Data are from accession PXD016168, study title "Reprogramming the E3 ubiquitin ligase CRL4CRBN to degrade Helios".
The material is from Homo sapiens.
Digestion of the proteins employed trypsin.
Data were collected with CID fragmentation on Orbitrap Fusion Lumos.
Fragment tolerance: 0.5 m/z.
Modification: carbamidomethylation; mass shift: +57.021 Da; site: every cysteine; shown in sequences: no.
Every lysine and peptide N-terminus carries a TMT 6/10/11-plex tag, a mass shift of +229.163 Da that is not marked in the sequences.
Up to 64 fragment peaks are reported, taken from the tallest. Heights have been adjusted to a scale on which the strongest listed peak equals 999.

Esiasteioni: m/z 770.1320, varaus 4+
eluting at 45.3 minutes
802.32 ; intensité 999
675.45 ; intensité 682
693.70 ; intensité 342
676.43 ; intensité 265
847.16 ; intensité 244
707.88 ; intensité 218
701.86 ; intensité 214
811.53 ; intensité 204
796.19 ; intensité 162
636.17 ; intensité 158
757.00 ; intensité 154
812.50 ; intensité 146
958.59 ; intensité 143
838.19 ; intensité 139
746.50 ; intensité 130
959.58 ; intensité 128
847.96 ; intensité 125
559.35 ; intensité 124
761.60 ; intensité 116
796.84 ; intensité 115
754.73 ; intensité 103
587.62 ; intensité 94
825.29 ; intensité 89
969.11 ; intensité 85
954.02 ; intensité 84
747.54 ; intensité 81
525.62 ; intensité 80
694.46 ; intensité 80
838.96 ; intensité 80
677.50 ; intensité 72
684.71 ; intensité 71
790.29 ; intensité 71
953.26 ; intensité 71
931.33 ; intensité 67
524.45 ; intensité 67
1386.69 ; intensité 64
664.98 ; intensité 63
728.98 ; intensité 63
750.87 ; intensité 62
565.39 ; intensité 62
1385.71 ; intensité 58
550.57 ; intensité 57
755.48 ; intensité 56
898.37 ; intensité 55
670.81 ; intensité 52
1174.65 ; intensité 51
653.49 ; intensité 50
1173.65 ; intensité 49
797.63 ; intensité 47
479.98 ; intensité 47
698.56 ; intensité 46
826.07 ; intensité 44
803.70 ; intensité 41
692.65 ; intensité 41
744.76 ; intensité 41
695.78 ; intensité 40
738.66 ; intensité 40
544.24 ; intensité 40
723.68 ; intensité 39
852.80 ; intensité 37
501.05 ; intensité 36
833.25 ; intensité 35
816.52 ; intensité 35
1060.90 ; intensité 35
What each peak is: y8^2+ at 479.98, y4 at 524.45, y10^2+ at 587.62, y5 at 653.49, b5 at 675.45, b5 M+1 at 676.43, y12^2+ at 693.70, b6 at 746.50, b6 M+1 at 747.54, b13^2+ at 796.84, y7 at 811.53, b14-18^2+ at 838.19, b14^2+ at 847.16, b16^2+ at 953.26, y8 at 958.59, y10 at 1173.65, y12 at 1385.71
Assignment: GSSVDAPPRPCHTTPDSQFGTEHVLR, 0.99
Formula: C128[13C]4H206N39[15N]O43S; Share of listed intensity explained: 38%; Bonds covered: 9 of 25; Protein: Extended synaptotagmin-1 (ESYT1, Q9BSJ8); Protein positions: 625-650; Protein's organism: Homo sapiens; Precursor neutral mass: 3076.499 Da; Residues whose order the peaks leave open: G1-D5, P7-T13, P15-D16, S17-Q18, G20-T21, H23-R26